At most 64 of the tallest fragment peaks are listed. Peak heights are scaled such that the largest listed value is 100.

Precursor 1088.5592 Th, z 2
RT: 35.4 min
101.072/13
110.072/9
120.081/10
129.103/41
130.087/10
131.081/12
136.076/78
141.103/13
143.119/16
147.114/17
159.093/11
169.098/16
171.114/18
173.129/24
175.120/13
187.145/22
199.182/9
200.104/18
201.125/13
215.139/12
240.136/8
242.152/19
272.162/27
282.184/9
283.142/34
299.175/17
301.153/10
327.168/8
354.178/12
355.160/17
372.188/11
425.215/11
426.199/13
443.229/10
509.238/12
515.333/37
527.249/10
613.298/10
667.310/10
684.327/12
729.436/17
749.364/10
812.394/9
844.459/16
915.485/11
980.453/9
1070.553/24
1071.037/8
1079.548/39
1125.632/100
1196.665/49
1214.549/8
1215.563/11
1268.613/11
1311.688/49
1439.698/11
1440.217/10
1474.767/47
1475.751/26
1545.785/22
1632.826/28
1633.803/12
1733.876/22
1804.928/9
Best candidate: QATAATSAYDAPLADVDGLVAR
Certainty: confident
Chemical formula: C93H150N26O34
Cleavages seen: 15 of 21
Protein match: Ser/Thr protein phosphatase family protein (DVU_0070, Q72FZ3)
Position in protein: 283-304
Organism: Nitratidesulfovibrio vulgaris
Fragment annotation: 1125.632 (y11) | 136.076 (immonium Y) | 1311.688 (y13) | 1196.665 (y12) | 1474.767 (y14) | 1079.548 (parent-H2O^2) | 515.333 (y5) | 283.142 (b3-H2O) | 1632.826 (y16) | 1733.876 (y17) | 1545.785 (y15) | 171.114 (int(GL)) | 200.104 (b2) | 729.436 (y7) | 355.160 (b4-NH3) | 169.098 (int(AP)) | 143.119 (int(GL-CO)) | 844.459 (y8) | 141.103 (int(AP-CO)) | 175.120 (y1) | 426.199 (b5-NH3) | 101.072 (a1) | 684.327 (b8-H2O) | 354.178 (b4-H2O) | 372.188 (b4) | 915.485 (y9) | 425.215 (b5-H2O) | 301.153 (b3) | 613.298 (b7-H2O) | 527.249 (b6-NH3) | 443.229 (b5) | 1804.928 (y18) | 980.453 (b10) | 282.184 (int(APL))

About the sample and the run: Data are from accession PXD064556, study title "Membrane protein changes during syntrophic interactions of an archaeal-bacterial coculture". Species listed for the study: Nitratidesulfovibrio vulgaris str. Hildenborough and Methanococcus maripaludis S2. Recorded for this sample: material: whole cells; medium: CCMA medium, anaerobic, 37 °C; time: stationary phase. The digesting enzyme was trypsin. Acquisition details: instrument Orbitrap Exploris 480, fragmentation HCD.